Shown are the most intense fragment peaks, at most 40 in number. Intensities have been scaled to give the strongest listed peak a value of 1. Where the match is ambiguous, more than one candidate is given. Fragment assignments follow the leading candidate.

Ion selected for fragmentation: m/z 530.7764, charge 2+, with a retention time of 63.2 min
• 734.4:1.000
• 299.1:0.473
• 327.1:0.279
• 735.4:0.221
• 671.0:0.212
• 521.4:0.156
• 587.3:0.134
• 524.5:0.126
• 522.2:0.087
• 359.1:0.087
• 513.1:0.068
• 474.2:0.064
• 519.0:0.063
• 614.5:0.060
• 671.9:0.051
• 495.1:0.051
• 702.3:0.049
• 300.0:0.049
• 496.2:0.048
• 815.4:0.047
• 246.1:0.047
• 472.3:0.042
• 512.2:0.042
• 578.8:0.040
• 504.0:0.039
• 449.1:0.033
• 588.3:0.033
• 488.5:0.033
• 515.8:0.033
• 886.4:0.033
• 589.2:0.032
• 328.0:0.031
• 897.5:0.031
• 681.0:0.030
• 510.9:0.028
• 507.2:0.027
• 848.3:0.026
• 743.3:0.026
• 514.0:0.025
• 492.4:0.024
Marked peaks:
y2 +AR: 246.1
y3 +I: 359.1
y4 +L: 472.3
y5 +D: 587.3
y6 +F: 734.4
y7 +Y: 897.5
b2 +YY: 327.1
b3 +F: 474.2
b4 +D: 589.2
b5 +L: 702.3
b6 +I: 815.4
b7 +A: 886.4
a2: 299.1
y5 iso1: 588.3
y6 iso1: 735.4
Proposed sequence: YYFDLIAR
Est. probability: 99%
Modifications: none
Calculated mass: 1059.5389 Da
Explained intensity: 65%
Residues whose order the peaks leave open: none

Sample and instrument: Digested with trypsin. The method of fragmentation was CID. The fragment scans are low resolution (about ±0.5 m/z).